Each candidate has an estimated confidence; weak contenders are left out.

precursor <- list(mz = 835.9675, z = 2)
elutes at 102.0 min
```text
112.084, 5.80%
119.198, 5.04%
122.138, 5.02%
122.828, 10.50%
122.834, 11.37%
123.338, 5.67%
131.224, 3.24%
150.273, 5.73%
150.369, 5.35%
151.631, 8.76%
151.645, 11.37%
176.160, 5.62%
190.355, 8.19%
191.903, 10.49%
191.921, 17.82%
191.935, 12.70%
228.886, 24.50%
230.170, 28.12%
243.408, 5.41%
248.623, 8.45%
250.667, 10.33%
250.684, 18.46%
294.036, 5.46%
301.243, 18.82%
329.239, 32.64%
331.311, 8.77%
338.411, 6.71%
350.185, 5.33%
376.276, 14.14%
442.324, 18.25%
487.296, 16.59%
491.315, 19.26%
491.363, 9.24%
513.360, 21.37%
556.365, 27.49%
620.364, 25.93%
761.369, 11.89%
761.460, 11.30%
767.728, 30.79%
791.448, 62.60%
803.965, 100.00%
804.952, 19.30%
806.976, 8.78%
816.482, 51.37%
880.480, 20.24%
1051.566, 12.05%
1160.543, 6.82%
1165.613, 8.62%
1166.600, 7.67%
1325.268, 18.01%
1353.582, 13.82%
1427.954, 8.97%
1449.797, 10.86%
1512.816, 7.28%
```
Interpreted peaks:
376.276: y(1)
620.364: y(3)
880.480: y(5)
329.239: b(1)
442.324: b(2)
513.360: b(3)
791.448: b(5)
1051.566: b(7)
556.365: y(3)-CH4SO
816.482: y(5)-CH4SO
1165.613: y(8)-CH4SO
301.243: a(1)
803.965: precursor-CH4SO^2
230.170: whole tag
Interpretation: [TMT6plex]-VIAYDPYPM[Oxidation]K[TMT6plex] (very strong)
Modified residues: a TMT 6/10/11-plex tag on the N-terminus, oxidation on M9 and a TMT 6/10/11-plex tag on K10
Elemental formula: C73[13C]8H125N13[15N]2O20S
Precursor mass error: +3.0 ppm
Backbone bonds with an ion: 6 of 9

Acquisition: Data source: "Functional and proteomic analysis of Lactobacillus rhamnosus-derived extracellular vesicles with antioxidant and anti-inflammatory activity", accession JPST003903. Species sampled: Lacticaseibacillus rhamnosus. Experimental condition: strain: BS-Pro-8 (KCTC 15876BP); material: bacterial vesicles (extracellular vesicles and cell-derived vesicles, pooled); method: TMT 6-plex, nano-LC C18, Orbitrap Exploris 480; tmt channels: extracellular vesicles and cell-derived vesicles. The sample was digested using trypsin. How were the ions fragmented? By HCD.